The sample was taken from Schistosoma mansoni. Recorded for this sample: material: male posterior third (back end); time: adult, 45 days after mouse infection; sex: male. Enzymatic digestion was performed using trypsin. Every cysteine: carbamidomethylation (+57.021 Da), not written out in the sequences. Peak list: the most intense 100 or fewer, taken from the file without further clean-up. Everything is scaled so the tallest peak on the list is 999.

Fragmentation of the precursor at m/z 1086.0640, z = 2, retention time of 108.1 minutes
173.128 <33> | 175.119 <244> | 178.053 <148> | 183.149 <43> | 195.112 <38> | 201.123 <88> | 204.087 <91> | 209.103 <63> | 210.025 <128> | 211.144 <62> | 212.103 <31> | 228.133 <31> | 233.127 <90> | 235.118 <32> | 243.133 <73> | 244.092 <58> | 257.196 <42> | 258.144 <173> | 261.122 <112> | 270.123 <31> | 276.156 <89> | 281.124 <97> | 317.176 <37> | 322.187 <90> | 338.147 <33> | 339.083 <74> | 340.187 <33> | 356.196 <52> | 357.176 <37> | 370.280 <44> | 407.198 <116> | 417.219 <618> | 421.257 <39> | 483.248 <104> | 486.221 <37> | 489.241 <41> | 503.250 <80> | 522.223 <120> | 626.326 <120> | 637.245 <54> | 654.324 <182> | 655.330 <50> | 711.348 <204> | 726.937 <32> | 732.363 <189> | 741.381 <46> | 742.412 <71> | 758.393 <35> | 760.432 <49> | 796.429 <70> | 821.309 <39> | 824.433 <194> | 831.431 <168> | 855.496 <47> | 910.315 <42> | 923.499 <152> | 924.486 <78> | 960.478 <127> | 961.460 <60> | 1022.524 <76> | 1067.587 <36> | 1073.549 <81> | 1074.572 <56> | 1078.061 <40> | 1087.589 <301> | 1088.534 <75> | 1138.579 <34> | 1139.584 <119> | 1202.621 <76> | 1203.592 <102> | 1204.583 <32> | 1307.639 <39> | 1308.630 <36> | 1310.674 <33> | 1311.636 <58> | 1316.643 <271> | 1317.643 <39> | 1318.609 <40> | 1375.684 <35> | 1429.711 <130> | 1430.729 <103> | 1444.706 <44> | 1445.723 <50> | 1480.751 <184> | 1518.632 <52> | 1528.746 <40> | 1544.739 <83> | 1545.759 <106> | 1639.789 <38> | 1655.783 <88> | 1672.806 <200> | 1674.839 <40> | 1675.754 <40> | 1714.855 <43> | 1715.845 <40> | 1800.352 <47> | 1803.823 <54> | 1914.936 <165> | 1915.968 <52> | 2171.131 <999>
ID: KKLEQDINELEVSLDGANR
Reliability: very strong
Monoisotopic mass: 2170.1230 Da
Mass error: -4.4 ppm
Bonds covered: 13 of 18
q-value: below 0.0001
Measured neutral mass: 2170.113 Da
Peaks accounted for: 175.12 y1; 244.09 int DGA; 257.20 b2; 357.18 int QDI; 370.28 b3; 417.22 y4; 486.22 int LEQD; 732.36 y7; 742.41 b6; 831.43 y8; 855.50 b7; 960.48 y9; 1073.55 y10; 1202.62 y11; 1316.64 y12; 1317.64 y12 isotope; 1429.71 y13; 1544.74 y14; 1655.78 y15-NH3; 1672.81 y15; 1914.94 y17; 2171.13 parent